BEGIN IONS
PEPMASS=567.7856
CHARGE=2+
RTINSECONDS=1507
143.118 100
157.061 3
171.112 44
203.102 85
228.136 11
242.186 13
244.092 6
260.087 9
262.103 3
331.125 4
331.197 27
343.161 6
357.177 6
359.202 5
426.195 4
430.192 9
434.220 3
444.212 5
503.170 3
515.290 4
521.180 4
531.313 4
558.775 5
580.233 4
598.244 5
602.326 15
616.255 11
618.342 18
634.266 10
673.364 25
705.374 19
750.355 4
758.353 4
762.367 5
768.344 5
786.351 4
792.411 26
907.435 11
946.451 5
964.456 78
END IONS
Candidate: GLGDSSSSLKPS
How sure: 99%
Mods: none
Formula: C46H79N13O20
Precursor mass error: +0.2 ppm
Matched intensity: 78%
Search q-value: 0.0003
Protein match: Probable alpha,alpha-trehalose-phosphate synthase [UDP-forming] 8 (TPS8, Q0WUI9)
Protein positions: 833-844
Protein's organism: Arabidopsis thaliana
Neutral mass: 1133.557 Da
Fragment ions:
- 203.102: y(2)+
- 331.197: y(3)+
- 531.313: y(5)+
- 618.342: y(6)+
- 705.374: y(7)+
- 792.411: y(8)+
- 907.435: y(9)+
- 964.456: y(10)+
- 171.112: b(2)+
- 228.136: b(3)+
- 343.161: b(4)+
- 430.192: b(5)+
- 946.451: y(10)-H2O+
- 143.118: a(2)+
- 558.775: precursor-H2O++
- 242.186: LK internal
- 244.092: SSS-H2O internal
- 260.087: GDS internal
- 262.103: SSS internal

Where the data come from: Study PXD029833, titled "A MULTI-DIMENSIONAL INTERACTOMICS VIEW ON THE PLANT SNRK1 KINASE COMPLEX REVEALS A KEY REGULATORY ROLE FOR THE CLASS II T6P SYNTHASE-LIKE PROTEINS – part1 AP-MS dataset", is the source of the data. The sample material stems from Arabidopsis thaliana. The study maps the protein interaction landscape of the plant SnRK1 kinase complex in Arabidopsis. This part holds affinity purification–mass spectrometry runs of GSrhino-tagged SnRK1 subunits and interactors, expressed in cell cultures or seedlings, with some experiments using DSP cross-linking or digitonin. The enzyme used for digestion was trypsin.